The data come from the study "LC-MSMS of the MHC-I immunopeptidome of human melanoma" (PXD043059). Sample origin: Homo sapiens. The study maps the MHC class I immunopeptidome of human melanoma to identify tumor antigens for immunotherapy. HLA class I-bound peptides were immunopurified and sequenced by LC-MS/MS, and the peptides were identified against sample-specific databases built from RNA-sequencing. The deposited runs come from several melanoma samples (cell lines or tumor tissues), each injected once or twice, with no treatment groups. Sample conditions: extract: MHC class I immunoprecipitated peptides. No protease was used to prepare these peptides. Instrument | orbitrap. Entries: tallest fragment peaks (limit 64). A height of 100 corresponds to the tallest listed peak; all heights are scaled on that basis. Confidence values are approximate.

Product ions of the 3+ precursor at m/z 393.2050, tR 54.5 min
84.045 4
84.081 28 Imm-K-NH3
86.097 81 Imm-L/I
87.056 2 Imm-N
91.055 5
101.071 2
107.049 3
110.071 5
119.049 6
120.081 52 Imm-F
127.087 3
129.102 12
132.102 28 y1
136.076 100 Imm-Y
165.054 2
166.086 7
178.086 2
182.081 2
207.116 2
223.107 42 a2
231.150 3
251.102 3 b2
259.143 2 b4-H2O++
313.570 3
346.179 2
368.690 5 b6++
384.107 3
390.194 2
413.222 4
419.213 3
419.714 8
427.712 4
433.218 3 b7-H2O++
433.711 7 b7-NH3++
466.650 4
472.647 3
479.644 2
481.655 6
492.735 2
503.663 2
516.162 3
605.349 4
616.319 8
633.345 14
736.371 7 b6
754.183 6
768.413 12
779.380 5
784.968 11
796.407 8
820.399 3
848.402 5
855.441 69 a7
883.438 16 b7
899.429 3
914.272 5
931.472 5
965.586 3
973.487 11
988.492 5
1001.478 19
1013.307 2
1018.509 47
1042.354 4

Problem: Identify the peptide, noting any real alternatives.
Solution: SYKRSNFYI
How sure: probable
Close rivals: nothing close